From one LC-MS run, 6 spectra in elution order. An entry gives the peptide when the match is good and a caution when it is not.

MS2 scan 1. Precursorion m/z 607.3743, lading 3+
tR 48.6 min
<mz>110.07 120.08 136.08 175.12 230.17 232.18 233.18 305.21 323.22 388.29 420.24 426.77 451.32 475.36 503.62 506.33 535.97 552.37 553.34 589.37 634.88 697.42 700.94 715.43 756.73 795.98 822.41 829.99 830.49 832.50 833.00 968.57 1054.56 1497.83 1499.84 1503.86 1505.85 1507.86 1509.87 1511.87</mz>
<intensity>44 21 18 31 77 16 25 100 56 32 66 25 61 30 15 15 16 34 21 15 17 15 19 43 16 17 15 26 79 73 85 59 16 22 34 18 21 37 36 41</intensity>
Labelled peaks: {"120.08": "Imm-F", "305.21": "intact tag", "420.24": "b1", "426.77": "b2²⁺", "451.32": "y1", "700.94": "y6²⁺", "968.57": "y5"}
Proposed sequence: [TMTpro]-DK[TMTpro]FLQEK[TMTpro], very low / [TMTpro]-NK[TMTpro]PGVYTK[TMTpro] at M+1, very low
Neutral mass: 1819.101 Da

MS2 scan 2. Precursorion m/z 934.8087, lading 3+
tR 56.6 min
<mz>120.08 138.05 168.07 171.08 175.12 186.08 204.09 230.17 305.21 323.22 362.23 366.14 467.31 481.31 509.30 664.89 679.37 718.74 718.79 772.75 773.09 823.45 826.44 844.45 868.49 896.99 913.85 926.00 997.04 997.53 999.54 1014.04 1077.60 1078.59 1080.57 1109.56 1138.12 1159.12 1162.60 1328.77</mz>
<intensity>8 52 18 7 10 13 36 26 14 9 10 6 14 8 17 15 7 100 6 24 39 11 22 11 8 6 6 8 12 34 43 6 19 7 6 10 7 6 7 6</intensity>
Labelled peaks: no assignments
Proposed sequence: unassigned
Neutral mass: 2801.404 Da

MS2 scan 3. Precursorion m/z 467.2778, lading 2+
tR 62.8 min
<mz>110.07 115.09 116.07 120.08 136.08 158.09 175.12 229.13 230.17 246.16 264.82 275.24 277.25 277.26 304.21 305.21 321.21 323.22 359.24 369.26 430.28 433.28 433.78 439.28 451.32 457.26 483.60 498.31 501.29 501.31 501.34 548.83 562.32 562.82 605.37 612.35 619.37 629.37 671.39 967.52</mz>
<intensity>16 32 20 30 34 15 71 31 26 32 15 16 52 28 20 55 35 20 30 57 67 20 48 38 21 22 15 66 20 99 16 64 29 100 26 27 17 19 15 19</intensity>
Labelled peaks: no assignments
Proposed sequence: no reliable match
Neutral mass: 932.541 Da

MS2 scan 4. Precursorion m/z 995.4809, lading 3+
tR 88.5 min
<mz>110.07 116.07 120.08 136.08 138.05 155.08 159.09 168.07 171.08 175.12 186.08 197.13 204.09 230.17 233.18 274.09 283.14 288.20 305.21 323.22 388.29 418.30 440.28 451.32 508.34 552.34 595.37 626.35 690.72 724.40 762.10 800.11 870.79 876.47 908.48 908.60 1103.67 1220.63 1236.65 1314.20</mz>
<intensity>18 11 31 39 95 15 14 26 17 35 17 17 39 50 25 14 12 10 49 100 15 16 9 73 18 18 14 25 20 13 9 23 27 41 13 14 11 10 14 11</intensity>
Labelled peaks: no assignments
Proposed sequence: unidentified
Neutral mass: 2983.421 Da

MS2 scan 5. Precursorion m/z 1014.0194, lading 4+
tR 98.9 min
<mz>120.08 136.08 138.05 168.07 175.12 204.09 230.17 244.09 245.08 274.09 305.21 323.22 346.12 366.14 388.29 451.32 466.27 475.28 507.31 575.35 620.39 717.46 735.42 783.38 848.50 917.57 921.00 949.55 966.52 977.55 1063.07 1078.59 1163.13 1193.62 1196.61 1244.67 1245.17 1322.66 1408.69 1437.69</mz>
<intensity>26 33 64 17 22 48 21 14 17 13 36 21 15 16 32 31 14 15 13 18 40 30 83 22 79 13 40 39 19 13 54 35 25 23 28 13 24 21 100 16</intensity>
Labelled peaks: no assignments
Proposed sequence: unassigned
Neutral mass: 4052.048 Da

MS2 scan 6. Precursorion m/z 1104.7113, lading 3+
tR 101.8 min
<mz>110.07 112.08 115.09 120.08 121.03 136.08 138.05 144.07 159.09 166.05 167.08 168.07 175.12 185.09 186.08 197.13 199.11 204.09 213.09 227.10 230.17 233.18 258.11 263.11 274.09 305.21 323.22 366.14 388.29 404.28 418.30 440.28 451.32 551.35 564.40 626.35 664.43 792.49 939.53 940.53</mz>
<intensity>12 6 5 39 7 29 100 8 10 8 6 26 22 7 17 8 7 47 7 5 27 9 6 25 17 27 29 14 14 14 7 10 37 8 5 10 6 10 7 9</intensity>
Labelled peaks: no assignments
Proposed sequence: not identified
Neutral mass: 3311.112 Da

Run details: Organism: Homo sapiens. Protein cleavage by trypsin. MS instrument: Orbitrap Exploris 480 | fragmentation: HCD.